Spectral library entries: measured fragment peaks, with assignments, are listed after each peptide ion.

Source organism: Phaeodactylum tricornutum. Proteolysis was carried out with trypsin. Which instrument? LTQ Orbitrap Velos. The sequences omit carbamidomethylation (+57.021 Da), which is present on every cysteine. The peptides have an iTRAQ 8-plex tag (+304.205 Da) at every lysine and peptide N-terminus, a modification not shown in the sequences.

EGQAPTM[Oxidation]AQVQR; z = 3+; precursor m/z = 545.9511
101.071: 44 = Q immonium;
141.094: 47;
143.101: 43;
145.103: 40;
147.110: 38;
157.097: 623;
158.081: 1000;
159.104: 444;
160.088: 424;
161.111: 918;
162.095: 661;
163.098: 690;
165.118: 55;
171.113: 40;
175.119: 97 = y1;
176.110: 125;
186.088: 40;
188.111: 44;
190.137: 45;
191.122: 40;
194.125: 410;
202.147: 62;
203.130: 117;
204.154: 45;
205.137: 56;
219.187: 103;
303.174: 40 = y2;
305.210: 67 = whole tag;
322.235: 60;
323.217: 566;
345.224: 53;
397.235: 41;
402.246: 61 = y3;
411.237: 138;
428.280: 73;
433.270: 86;
434.252: 185 = b1;
441.310: 58;
443.260: 46;
473.744: 82 = y8++;
491.272: 91 = b2;
508.304: 96;
510.284: 138;
523.817: 145;
527.290: 49;
528.293: 764;
530.304: 70 = y4;
536.804: 70;
591.333: 66 = a3;
601.342: 139 = y5;
619.332: 417 = b3;
662.372: 71 = a4;
684.380: 54 = y6-CH4SO;
690.369: 226 = b4;
748.377: 75 = y6;
785.428: 93 = y7-CH4SO;
795.399: 41;
849.424: 63 = y7;
859.405: 47;
864.466: 59;
882.480: 134 = y8-CH4SO;
930.605: 68;
931.587: 52;
946.475: 82 = y8
Certainty: very strong

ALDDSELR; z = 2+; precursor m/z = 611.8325
110.071: 301;
112.076: 70;
112.087: 57 = R-NH3 immonium;
129.102: 76;
136.076: 151;
139.087: 139;
141.094: 175;
143.101: 206;
145.108: 232;
147.108: 141;
149.116: 137;
157.097: 660;
157.133: 85;
158.081: 997;
159.104: 828;
160.088: 718;
161.111: 1000;
162.094: 710;
163.098: 829;
165.118: 300;
166.102: 194;
169.133: 60;
170.100: 68;
174.130: 63;
175.119: 765 = y1;
201.184: 822;
203.183: 313;
205.190: 338;
207.124: 76;
208.148: 60;
217.083: 58;
219.194: 445;
221.194: 234;
223.201: 244;
235.119: 205;
271.177: 204 = y2-NH3;
288.203: 585 = y2;
304.227: 133;
305.209: 295;
317.149: 68;
323.219: 376;
376.248: 345 = b1;
388.280: 60;
418.293: 402;
426.299: 272;
444.311: 580;
451.315: 139;
489.334: 95 = b2;
504.277: 465 = y4;
508.336: 104;
533.322: 173;
604.355: 76 = b3;
619.304: 379 = y5;
704.461: 93;
719.386: 172 = b4;
734.334: 95 = y6;
803.427: 63;
847.416: 171 = y7;
918.452: 577;
935.462: 95 = b6;
1004.471: 99;
1078.565: 112;
1080.561: 101;
1082.550: 73
Certainty: very strong

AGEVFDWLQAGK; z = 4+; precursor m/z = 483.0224
101.071: 161 = Q immonium;
102.055: 90 = E immonium;
129.066: 66 = internal AG;
130.065: 123;
136.075: 29;
141.101: 31;
143.101: 29;
153.109: 206;
159.092: 723 = W immonium;
187.072: 105 = internal GE;
188.628: 38;
201.183: 65;
219.149: 25;
219.194: 125;
221.194: 44;
223.202: 49;
226.161: 46 = y1++;
242.150: 49 = internal LQ;
254.672: 92 = y2++;
258.108: 34;
263.103: 80 = internal FD;
272.175: 50 = internal WL-CO;
274.119: 63 = internal DW-CO;
281.659: 46;
286.139: 25 = internal GEV;
290.190: 56 = y3++;
300.171: 36 = internal WL;
302.113: 147 = internal DW;
305.211: 116 = whole tag;
331.195: 28;
345.214: 140;
354.220: 55 = y4++;
362.170: 64 = internal VFD;
376.247: 285 = b1;
397.155: 26;
410.760: 25 = y5++;
415.197: 67 = internal DWL;
428.229: 25 = internal WLQ;
433.268: 253 = b2;
449.183: 171 = internal FDW;
451.316: 179 = y1;
461.294: 25;
507.332: 34;
508.337: 711 = y2;
520.255: 31;
534.318: 94 = a3;
548.241: 26;
555.281: 25;
561.305: 46;
562.311: 1000 = b3;
579.374: 704 = y3;
633.390: 26;
661.381: 332 = b4;
689.418: 30 = y4-H2O;
690.405: 224 = y4-NH3;
691.417: 31;
707.432: 284 = y4;
710.392: 25;
808.451: 39 = b5;
820.515: 96 = y5;
923.475: 417 = b6;
980.495: 44;
1093.579: 26;
1109.553: 108 = b7
Certainty: very strong

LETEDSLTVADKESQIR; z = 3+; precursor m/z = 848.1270
139.087: 240;
141.100: 241;
143.102: 235;
145.107: 256;
147.109: 253;
149.116: 233;
161.111: 234;
175.118: 822 = y1;
201.184: 748;
203.183: 396;
205.190: 232;
219.193: 817;
221.194: 343;
223.200: 275;
305.210: 353 = whole tag;
418.292: 993 = b1;
451.318: 174;
503.290: 398 = y4;
504.279: 153;
532.817: 780 = y6++;
533.326: 390;
547.336: 691 = b2;
625.858: 182 = y8++;
632.332: 230 = y5;
667.391: 179;
675.387: 201 = y9++;
725.906: 178 = y10++;
726.415: 231;
760.426: 207;
777.434: 317 = b4;
825.964: 293 = y12++;
826.471: 341 = y12++ isotope;
829.414: 138;
833.777: 231;
842.138: 328 = p-H2O+++;
842.461: 204 = p-NH3+++;
892.450: 383 = b5;
961.485: 206 = b6-H2O;
979.489: 368 = b6;
998.524: 428 = y15++;
1063.070: 215 = y16++;
1064.642: 245 = y6;
1092.550: 165;
1110.586: 186;
1119.589: 1000 = b15-NH3++;
1128.099: 184 = b15++;
1161.591: 256;
1162.599: 336;
1175.625: 166 = b8-H2O;
1179.666: 170 = y7;
1189.127: 149;
1189.614: 139;
1190.117: 265;
1192.162: 185;
1193.630: 275 = b8;
1197.649: 158;
1199.146: 159;
1199.637: 257;
1201.637: 193;
1250.703: 423 = y8;
1274.647: 134;
1346.672: 162;
1349.769: 230 = y9;
1451.789: 168
Certainty: very strong

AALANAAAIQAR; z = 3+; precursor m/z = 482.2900
110.070: 29;
136.076: 33;
143.082: 41 = internal AA;
157.098: 34;
158.092: 90 = y1-NH3;
175.119: 80 = y1;
186.087: 212 = internal AN;
212.103: 48;
219.192: 24;
224.145: 23;
244.154: 40 = y4++;
246.155: 44 = y2;
257.124: 49 = internal ANA;
279.671: 53 = y5++;
280.688: 144;
299.169: 37 = internal LAN;
305.207: 23;
315.189: 34 = y6++;
316.206: 284;
316.714: 24;
323.219: 34;
328.166: 25;
350.708: 27 = y7++;
373.227: 235;
374.215: 259 = y3;
376.246: 79 = b1;
386.235: 86;
400.232: 53;
404.274: 36;
408.246: 69;
408.746: 760;
418.302: 30;
421.755: 38;
435.753: 36;
444.265: 135;
446.280: 31;
447.284: 493 = b2;
451.311: 51;
462.204: 27;
467.596: 38;
475.254: 45;
476.293: 27 = p-H2O+++;
476.613: 117 = p-NH3+++;
487.299: 471 = y4;
558.336: 1000 = y5;
560.367: 731 = b3;
629.372: 922 = y6;
631.405: 467 = b4;
638.247: 27;
658.430: 55;
700.410: 295 = y7;
710.380: 25;
744.449: 40;
745.447: 402 = b5;
797.426: 41 = y8-NH3;
814.452: 332 = y8;
816.484: 139 = b6;
868.455: 54 = y9-NH3;
870.493: 52 = b7-NH3;
885.491: 83 = y9;
887.529: 32 = b7;
941.528: 36 = b8-NH3;
958.566: 64 = b8;
1589.720: 26
Certainty: very strong